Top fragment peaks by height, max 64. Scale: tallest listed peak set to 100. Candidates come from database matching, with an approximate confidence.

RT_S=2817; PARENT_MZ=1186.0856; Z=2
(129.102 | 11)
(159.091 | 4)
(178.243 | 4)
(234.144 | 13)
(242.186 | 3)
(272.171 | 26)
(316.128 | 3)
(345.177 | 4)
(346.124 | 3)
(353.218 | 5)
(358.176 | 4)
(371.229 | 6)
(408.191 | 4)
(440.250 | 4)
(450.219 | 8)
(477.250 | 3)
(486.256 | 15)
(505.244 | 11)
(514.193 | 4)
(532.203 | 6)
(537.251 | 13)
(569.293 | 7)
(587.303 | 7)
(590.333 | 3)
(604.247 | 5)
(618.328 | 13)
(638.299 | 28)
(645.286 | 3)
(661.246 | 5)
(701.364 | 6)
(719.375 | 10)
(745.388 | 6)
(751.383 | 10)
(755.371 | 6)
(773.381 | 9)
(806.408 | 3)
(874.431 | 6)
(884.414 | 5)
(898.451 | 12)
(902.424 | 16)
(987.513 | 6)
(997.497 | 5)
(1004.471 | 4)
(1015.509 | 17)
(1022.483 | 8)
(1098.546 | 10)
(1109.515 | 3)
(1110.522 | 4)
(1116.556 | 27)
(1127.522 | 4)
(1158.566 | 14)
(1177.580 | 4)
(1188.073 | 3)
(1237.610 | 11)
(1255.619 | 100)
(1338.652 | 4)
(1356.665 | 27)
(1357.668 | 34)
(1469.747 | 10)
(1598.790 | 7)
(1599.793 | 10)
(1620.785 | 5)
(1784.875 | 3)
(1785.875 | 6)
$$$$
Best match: KLEDTWEITPPYFITSSESK, probability 0.99
PTMs: none
Elemental formula: C109H163N23O36
Monoisotopic mass: 2370.1631 Da
Mass error: -2.7 ppm
Backbone bonds with an ion: 15 of 19
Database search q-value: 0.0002
Organism: Prevotella intermedia
Precursor neutral mass: 2370.157 Da
Peak identities:
m/z 1255.619: y11
m/z 1357.668: y12 M+1
m/z 638.299: y6
m/z 1356.665: y12
m/z 1116.556: b9
m/z 1015.509: b8
m/z 902.424: b7
m/z 486.256: b4
m/z 1158.566: y10
m/z 234.144: y2
m/z 618.328: internal-PPYFI
m/z 537.251: y5
m/z 898.451: y8
m/z 1237.610: y11-H2O
m/z 505.244: internal-PPYF
m/z 129.102: y1-H2O
m/z 1469.747: y13
m/z 719.375: internal-PPYFIT
m/z 751.383: y7
m/z 1599.793: y14 M+1
m/z 1098.546: b9-H2O
m/z 773.381: b6
m/z 450.219: y4
m/z 569.293: b5-H2O
m/z 587.303: b5
m/z 1598.790: y14
m/z 987.513: a8
m/z 371.229: b3
m/z 532.203: internal-EDTW
m/z 874.431: a7
m/z 755.371: b6-H2O
m/z 745.388: a6
m/z 1785.875: y15 M+1
m/z 1620.785: b13
m/z 353.218: b3-H2O
m/z 884.414: b7-H2O
m/z 997.497: b8-H2O
m/z 1177.580: p-NH3++
m/z 1338.652: y12-H2O
m/z 159.091: immonium W
m/z 345.177: y3-H2O
m/z 358.176: internal-PPY
m/z 408.191: internal-PYF
m/z 242.186: b2
m/z 316.128: internal-WE
m/z 1784.875: y15
m/z 346.124: internal-EDT

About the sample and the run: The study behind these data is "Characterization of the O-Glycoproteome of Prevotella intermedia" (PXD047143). Sample organism: Prevotella intermedia ATCC 25611 = DSM 20706. Sample conditions: strain: ATCC 25611. Protease for the digest: trypsin. Mass spectrometer Orbitrap Fusion Lumos, fragmentation HCD.